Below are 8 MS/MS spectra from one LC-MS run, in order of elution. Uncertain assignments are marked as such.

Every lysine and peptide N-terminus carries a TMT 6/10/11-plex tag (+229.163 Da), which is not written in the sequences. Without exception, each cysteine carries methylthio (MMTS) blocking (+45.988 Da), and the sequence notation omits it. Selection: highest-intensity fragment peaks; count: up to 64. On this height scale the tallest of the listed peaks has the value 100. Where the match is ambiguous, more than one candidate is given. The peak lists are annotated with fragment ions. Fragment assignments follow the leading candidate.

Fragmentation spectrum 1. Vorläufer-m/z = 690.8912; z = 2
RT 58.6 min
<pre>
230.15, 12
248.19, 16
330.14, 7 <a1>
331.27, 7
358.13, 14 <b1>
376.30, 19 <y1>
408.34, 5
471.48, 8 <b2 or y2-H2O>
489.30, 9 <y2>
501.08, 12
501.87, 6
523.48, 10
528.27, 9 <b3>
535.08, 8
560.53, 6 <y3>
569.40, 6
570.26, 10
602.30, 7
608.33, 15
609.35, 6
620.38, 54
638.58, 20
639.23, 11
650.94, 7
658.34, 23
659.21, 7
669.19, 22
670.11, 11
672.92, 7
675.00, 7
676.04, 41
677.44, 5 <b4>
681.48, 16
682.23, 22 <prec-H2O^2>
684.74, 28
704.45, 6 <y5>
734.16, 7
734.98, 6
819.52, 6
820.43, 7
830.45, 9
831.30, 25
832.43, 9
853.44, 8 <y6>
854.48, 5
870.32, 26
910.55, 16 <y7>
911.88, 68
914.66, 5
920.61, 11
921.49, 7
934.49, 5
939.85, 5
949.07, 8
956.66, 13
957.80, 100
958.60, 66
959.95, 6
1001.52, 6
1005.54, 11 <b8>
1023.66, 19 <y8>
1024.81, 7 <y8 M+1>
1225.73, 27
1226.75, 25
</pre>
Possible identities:
1. QLGCGSALK, 90%
Modified residues: only the fixed ones
Explained intensity: 17%
Protein match: Scavenger receptor cysteine-rich type 1 protein M130 (CD163, Q86VB7)

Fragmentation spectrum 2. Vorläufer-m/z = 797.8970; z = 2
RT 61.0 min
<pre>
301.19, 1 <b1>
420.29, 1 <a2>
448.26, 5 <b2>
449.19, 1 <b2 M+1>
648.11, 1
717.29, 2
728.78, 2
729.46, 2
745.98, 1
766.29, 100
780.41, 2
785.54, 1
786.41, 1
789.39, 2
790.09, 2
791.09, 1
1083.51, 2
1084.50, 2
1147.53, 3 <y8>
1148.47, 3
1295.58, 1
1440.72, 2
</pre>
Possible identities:
1. AFPGM[Oxidation]CTYGK, 60%

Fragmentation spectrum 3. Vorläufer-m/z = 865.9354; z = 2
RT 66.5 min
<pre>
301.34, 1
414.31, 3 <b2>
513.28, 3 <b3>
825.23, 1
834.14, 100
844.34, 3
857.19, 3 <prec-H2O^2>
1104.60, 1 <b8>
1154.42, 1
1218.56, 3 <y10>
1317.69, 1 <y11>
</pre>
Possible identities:
1. ALVSQCNLYM[Oxidation]AAR, 90%
Modified residues: oxidation on M10
Explained intensity: 11%
Protein match: Cysteine--tRNA ligase, cytoplasmic (CARS1, P49589)

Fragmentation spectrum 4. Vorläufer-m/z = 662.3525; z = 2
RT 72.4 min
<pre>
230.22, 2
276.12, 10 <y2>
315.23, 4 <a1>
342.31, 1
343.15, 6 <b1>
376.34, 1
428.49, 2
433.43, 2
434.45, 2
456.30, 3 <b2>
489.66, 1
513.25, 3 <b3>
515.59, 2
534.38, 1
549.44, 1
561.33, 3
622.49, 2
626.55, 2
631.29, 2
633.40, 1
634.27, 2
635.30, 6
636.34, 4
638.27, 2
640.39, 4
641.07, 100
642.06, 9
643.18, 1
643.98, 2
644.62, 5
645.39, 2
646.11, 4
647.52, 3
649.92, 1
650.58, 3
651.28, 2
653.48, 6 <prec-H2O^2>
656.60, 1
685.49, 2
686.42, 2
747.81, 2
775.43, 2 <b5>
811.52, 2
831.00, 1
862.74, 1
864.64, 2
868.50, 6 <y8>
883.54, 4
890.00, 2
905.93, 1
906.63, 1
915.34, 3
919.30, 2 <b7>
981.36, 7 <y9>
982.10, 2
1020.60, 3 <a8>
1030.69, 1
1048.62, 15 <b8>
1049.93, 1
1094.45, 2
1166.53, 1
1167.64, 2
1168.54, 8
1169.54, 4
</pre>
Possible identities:
1. LLGCLGSETR, 98%
Modified residues: only the fixed ones
Explained intensity: 23%
Protein match: Antigen peptide transporter 1 (TAP1, Q03518)

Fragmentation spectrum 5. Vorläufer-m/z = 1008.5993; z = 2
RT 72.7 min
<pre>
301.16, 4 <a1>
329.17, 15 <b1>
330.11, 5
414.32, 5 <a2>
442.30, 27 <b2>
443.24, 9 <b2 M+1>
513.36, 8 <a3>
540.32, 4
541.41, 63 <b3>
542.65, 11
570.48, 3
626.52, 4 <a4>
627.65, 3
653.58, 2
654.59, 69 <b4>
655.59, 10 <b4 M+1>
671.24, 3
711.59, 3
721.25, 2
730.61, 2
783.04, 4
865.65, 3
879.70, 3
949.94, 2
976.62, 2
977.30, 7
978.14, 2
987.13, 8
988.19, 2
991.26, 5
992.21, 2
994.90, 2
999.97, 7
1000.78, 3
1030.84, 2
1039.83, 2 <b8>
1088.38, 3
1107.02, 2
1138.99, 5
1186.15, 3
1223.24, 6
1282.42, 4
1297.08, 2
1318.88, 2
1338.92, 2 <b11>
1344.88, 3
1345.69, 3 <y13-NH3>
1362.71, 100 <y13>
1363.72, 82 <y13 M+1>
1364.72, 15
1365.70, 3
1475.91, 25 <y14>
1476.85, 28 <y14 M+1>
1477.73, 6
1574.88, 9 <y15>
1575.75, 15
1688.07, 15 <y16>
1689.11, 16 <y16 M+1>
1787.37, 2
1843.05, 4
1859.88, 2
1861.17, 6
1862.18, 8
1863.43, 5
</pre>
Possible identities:
1. VLVIPSSNVSITTSTIR, 90%
Modified residues: only the fixed ones
Explained intensity: 72%
Protein match: Protein FAM8A1 (FAM8A1, Q9UBU6)

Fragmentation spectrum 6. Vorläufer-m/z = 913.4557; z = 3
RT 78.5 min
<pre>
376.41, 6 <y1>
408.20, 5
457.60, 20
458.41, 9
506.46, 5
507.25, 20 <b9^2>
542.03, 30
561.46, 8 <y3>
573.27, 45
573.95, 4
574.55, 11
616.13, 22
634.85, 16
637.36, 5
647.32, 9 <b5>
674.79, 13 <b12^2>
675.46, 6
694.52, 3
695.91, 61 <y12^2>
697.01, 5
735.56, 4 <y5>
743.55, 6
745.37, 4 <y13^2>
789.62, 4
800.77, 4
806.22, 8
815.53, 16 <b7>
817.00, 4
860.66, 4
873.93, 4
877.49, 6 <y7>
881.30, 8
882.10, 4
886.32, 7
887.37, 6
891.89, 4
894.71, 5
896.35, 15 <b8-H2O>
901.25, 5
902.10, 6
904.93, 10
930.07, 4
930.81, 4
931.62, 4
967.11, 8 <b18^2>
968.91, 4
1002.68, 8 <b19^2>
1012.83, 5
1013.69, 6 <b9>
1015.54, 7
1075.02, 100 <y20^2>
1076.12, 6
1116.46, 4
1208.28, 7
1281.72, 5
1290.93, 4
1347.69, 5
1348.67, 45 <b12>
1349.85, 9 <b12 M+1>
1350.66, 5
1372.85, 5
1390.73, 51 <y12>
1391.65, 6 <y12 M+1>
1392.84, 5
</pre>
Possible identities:
1. CPGGGPAVVSCVPGPVYAASSGQK, 90%
Modified residues: only the fixed ones
Explained intensity: 53%
Protein match: Lysyl oxidase homolog 3 (LOXL3, P58215)

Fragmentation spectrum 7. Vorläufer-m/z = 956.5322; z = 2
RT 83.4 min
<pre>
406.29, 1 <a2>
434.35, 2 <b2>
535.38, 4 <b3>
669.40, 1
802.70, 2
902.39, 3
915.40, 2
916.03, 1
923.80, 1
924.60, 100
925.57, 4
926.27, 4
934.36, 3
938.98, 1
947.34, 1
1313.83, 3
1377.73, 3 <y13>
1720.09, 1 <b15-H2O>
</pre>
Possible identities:
1. GFTPVAFAM[Oxidation]LGVTTVR, 60%

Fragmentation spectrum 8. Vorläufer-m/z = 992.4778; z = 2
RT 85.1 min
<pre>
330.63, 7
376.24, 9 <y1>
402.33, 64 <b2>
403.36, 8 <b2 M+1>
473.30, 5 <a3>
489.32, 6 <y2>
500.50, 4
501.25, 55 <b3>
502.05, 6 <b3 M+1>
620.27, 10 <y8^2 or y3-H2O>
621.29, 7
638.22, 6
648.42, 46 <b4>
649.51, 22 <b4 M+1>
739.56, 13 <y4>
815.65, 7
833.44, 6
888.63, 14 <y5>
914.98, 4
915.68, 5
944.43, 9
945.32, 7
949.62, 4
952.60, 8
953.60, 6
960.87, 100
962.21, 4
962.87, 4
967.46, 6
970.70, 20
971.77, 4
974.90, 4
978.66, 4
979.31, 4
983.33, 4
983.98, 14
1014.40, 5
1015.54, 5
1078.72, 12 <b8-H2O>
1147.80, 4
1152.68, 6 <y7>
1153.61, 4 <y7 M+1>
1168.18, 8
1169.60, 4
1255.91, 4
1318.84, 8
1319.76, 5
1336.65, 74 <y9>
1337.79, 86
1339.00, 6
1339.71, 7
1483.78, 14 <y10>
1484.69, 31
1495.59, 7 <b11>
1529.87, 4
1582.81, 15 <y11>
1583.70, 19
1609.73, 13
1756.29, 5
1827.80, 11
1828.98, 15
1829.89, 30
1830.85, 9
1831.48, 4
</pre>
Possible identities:
1. GDVFPSYTCTCLK, 99%
Modified residues: only the fixed ones
Explained intensity: 42%
Protein match: Lactadherin (MFGE8, Q08431)

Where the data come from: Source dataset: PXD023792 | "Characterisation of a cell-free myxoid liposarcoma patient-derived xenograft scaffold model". Taxon: Homo sapiens. Decellularised scaffolds were homogenised, lysed in SDS/TEAB, reduced, alkylated (MMTS) and trypsin-digested by FASP, then TMT-labelled and analysed by LC-MS/MS on an Orbitrap Fusion. Sample details: material: decellularised tumour scaffold; clinical group: myxoid liposarcoma. Enzyme used for proteolysis: trypsin. MS instrument: Orbitrap Fusion | fragmentation: CID. Fragment masses are of low resolution, good to about 0.5 m/z.